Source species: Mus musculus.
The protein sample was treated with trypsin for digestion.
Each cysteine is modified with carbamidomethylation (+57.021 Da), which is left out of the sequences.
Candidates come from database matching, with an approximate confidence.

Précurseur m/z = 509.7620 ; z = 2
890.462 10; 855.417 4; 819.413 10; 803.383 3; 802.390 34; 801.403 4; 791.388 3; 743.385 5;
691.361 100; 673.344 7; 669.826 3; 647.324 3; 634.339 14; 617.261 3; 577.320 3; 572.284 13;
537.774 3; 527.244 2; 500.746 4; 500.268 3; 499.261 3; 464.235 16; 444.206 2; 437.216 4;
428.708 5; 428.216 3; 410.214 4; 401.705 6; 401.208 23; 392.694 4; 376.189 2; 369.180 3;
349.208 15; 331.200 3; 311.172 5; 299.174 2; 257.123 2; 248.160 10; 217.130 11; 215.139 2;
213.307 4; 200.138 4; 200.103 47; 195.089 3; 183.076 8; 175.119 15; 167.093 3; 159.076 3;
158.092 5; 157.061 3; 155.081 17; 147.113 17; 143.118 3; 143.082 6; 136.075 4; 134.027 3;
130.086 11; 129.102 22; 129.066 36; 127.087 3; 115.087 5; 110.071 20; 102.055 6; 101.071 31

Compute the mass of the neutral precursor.
1017.509 Da, from (m/z − 1.00728) × 2.

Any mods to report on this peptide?
No modification to report.

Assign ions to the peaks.
147.113 y1 +K, 248.160 y2 +T, 349.208 y3 +T, 464.235 y4 +D, 577.320 y5 +L, 634.339 y6 +G, 691.361 y7 +G, 819.413 y8 +Q, 410.214 y8(2+), 890.462 y9 +A, 129.066 b2 +GA, 200.103 b3 +A, 129.102 y1-18, 130.086 y1-17, 331.200 y3-18, 673.344 y7-18, 801.403 y8-18, 802.390 y8-17, 401.208 y8-18(2+), 401.705 y8-17(2+), 437.216 y9-17(2+), 101.071 a2, 115.087 int(AA-28), 143.082 int(AA), 257.123 int(AQG)

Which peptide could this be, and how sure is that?
GAAQGGLDTTK - near certain

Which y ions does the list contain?
y1, y2, y3, y4, y5, y6, y7, y8 and y9.

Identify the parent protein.
Perilipin-4 (Plin4, O88492), residues 312 to 322.

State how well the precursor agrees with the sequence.
The expected m/z is 509.7618, making the error +0.4 ppm.

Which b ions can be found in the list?
b2 and b3.